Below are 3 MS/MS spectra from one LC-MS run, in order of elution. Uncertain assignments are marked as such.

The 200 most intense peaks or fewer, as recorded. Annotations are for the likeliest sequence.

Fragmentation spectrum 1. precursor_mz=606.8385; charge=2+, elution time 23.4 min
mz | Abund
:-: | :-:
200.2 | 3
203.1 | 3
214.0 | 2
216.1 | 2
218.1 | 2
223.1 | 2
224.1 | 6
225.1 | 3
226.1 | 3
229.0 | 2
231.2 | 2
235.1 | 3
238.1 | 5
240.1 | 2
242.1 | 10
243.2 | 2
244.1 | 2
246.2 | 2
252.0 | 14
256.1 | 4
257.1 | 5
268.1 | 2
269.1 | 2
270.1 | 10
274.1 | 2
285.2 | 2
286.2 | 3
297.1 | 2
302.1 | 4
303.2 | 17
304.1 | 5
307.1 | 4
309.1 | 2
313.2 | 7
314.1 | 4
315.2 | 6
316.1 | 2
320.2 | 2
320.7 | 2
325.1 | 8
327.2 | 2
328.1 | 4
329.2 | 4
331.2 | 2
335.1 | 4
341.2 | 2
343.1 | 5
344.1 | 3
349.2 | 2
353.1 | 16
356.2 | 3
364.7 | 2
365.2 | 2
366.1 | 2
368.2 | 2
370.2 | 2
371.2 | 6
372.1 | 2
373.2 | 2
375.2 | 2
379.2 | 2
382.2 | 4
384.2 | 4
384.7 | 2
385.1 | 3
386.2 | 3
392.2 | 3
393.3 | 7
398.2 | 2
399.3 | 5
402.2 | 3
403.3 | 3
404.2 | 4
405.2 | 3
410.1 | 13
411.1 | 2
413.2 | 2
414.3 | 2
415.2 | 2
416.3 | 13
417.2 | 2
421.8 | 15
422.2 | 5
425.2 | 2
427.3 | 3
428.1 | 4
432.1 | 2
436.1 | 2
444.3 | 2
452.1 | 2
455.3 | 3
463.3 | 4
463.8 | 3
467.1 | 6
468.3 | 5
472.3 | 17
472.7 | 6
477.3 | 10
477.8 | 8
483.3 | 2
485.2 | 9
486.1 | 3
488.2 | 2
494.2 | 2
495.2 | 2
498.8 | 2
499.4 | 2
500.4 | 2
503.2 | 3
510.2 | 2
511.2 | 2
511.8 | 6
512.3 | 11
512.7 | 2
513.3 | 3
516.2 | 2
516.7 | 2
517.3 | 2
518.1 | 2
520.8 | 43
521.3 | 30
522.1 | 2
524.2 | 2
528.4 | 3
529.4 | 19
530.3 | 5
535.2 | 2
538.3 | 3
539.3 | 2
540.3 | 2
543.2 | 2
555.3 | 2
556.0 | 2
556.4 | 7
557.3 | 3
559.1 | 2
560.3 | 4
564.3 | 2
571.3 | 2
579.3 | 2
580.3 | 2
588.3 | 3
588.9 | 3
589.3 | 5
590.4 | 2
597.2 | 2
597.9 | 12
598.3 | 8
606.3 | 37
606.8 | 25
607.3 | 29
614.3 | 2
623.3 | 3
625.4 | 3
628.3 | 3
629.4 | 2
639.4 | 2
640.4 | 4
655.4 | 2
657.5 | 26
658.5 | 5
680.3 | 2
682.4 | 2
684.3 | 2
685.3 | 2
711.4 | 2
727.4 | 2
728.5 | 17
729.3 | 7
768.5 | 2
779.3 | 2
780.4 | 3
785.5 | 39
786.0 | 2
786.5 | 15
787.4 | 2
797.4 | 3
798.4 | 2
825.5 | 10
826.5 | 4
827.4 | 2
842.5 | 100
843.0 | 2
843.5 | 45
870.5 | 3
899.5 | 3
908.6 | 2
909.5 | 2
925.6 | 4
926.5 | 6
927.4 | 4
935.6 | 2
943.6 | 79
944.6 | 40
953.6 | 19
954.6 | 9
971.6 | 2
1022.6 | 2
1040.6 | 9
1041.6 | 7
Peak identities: 842.5: y8 | 943.6: y9 | 520.8: y10²⁺ | 944.6: y9 iso1 | 785.5: y7 | 657.5: y5 | 529.4: y4 | 472.3: y9²⁺ | 728.5: y6 | 303.2: y2 | 353.1: b4-H2O | 421.8: y8²⁺ | 252.0: b3-H2O | 410.1: b5-H2O | 416.3: y3 | 597.9: parent-H2O²⁺ | 825.5: y8-NH3 | 270.1: b3 | 242.1: a3 | 485.2: b6 | 1040.6: y10 | 1041.6: y10 iso1 | 729.3: y6 iso1 | 371.2: b4 | 658.5: y5 iso1 | 530.3: y4 iso1 | 826.5: y8-NH3 iso1 | 925.6: y9-H2O | 428.1: b5 | 538.3: b7-H2O | 780.4: b9-NH3 | 797.4: b9 | 486.1: b6 iso1 | 684.3: b8 | 411.1: b5-H2O iso1 | 372.1: b4 iso1 | 417.2: y3 iso1 | 798.4: b9 iso1
ID: [Formyl]-GSPTGGAQLLKR
Reliability: likely
Could also be: GS[Formyl]PTGGAQLLKR (long shot)
Observed mass: 1211.662 Da

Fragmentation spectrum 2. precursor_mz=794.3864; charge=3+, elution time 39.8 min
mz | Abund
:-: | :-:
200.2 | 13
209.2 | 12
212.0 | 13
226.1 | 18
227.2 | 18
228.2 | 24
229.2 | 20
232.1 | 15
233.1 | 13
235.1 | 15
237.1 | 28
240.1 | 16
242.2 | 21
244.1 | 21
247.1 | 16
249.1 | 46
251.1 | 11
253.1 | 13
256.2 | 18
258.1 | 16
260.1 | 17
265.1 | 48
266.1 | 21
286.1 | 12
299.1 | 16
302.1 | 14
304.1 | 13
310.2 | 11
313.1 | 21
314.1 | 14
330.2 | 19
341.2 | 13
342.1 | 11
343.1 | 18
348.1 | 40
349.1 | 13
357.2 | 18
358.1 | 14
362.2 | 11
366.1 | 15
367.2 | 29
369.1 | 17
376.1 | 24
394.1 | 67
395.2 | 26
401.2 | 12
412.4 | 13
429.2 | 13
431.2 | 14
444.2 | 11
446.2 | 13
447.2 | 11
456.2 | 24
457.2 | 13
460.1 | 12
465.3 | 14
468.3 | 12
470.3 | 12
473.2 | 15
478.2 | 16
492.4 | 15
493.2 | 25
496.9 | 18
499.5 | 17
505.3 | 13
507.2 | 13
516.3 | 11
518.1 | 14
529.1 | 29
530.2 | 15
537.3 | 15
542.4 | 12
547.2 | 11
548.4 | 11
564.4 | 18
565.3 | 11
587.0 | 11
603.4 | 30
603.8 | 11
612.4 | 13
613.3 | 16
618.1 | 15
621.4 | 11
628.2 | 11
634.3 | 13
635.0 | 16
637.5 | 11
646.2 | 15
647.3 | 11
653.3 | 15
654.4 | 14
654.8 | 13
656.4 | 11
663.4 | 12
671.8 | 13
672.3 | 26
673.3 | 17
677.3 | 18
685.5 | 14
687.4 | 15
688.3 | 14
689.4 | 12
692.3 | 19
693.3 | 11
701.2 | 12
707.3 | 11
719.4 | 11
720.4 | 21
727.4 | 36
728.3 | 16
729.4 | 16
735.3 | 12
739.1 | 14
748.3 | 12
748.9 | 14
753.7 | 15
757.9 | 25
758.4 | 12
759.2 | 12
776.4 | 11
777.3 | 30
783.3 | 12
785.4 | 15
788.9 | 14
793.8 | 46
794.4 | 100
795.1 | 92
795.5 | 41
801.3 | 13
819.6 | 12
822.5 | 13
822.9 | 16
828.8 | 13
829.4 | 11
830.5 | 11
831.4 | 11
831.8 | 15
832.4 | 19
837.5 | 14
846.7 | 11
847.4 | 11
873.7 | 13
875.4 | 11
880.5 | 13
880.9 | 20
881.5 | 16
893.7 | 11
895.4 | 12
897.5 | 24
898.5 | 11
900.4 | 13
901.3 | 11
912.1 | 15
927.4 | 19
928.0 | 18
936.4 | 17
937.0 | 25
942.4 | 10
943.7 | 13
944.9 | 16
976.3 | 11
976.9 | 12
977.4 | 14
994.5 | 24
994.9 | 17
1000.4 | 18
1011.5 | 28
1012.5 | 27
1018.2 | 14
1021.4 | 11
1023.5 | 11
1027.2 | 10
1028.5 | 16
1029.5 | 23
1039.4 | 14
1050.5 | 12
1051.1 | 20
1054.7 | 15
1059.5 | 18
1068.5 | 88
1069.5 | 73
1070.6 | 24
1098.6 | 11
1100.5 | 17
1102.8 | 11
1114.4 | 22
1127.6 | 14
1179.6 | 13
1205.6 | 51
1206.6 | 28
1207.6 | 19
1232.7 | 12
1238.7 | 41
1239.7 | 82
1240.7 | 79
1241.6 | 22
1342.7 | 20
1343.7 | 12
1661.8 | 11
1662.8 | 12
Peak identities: 1068.5: y9 | 1069.5: y9 iso1 | 394.1: b3 | 1205.6: y10 | 265.1: b2 | 727.4: y5 | 603.4: y10²⁺ | 1206.6: y10 iso1 | 237.1: a2 | 1011.5: y8 | 395.2: b3 iso1 | 757.9: y13²⁺ | 493.2: b4 | 376.1: b3-H2O | 897.5: y7 | 994.5: y17²⁺ or y8-NH3 | 720.4: b6 or y12-H2O²⁺ | 1342.7: y11 | 880.9: y15²⁺ | 728.3: y5 iso1 | 944.9: y16²⁺ | 247.1: b2-H2O or b4²⁺ | 1039.4: b9 | 671.8: y11²⁺ | 304.1: y2 | 286.1: y2-H2O | 1343.7: y11 iso1 | 1662.8: y14 iso1 | 1021.4: b9-H2O | 898.5: y7 iso1 | 1661.8: y14 | 621.4: b5
ID: [Formyl]-HVEVQVFGDHHGNAVYLFER
Reliability: likely
Could also be: none
Observed mass: 2380.137 Da

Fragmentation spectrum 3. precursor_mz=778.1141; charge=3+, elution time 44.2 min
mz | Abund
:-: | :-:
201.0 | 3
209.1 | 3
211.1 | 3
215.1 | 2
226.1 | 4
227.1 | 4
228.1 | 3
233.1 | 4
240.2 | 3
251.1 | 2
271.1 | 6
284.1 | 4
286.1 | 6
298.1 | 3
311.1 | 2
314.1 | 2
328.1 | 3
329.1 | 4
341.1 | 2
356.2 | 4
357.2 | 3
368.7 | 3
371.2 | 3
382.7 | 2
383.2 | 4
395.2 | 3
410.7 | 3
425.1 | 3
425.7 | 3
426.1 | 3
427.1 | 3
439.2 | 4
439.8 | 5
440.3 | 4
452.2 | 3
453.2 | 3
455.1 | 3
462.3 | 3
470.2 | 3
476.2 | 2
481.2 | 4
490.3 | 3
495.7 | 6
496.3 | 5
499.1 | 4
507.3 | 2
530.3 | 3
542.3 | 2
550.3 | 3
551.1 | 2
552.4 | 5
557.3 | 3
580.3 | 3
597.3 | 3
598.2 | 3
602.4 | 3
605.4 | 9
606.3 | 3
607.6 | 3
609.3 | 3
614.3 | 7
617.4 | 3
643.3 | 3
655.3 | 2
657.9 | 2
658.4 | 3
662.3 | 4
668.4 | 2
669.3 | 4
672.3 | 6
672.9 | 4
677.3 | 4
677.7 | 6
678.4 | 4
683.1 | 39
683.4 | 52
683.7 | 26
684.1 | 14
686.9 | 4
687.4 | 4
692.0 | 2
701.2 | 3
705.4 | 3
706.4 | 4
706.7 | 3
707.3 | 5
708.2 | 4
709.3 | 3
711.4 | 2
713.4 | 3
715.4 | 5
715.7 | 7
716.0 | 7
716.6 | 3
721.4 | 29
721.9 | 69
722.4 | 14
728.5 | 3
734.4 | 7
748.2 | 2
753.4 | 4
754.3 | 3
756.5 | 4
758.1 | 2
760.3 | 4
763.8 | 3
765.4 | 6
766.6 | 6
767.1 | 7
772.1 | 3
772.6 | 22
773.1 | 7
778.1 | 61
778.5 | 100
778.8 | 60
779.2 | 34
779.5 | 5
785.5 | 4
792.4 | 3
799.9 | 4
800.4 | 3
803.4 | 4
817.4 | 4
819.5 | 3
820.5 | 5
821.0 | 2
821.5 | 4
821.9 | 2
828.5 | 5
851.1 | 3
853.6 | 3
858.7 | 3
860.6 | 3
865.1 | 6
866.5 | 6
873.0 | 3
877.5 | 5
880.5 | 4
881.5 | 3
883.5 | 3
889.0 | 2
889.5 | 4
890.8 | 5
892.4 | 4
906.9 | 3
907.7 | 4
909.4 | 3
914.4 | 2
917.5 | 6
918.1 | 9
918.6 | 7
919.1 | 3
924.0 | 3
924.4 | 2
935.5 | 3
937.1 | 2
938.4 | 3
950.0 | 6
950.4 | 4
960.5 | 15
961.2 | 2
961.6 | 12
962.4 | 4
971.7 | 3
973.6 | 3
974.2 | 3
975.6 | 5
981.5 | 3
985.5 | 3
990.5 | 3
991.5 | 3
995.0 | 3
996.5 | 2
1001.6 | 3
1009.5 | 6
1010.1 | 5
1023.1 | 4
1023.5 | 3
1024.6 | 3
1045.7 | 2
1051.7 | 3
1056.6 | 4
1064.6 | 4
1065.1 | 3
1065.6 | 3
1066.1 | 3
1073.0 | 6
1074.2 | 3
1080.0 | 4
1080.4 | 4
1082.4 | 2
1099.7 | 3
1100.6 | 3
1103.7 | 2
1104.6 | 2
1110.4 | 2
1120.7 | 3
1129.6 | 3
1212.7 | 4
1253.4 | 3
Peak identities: 721.9: y19³⁺ | 683.4: y18³⁺ | 772.6: parent-H2O³⁺ | 960.5: y8 | 605.4: y5 | 734.4: y6 | 286.1: b3 | 917.5: y16²⁺ | 271.1: y2-NH3 | 950.0: b18²⁺ | 495.7: b10²⁺ | 672.3: y11²⁺ | 877.5: b9 | 606.3: y5 iso1 | 1103.7: b11
ID: GLN[Deamidated]GRGHALLILRPEELGFLR
Reliability: likely
Could also be: none
Observed mass: 2331.320 Da

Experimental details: Material from Homo sapiens was analysed. Streptavidin-agarose affinity purification of biotinylated proteins from one 15 cm dish; on-bead tryptic digestion; LC-MS/MS on LTQ Orbitrap with 45 or 60 min gradients; MaxQuant analysis. Sample conditions: strain: HEK293A; material: cells; genotype: co-transfected NTD-RRP1B and CTD-PP1g split TurboID; treatment: biotin labeling; time: 4 h biotin labeling; extract: streptavidin affinity purification, on-bead digestion. Protease used: trypsin. For these measurements the instrument was LTQ Orbitrap and fragmentation was done by HCD. MS2 resolution: low (0.5 m/z tolerance).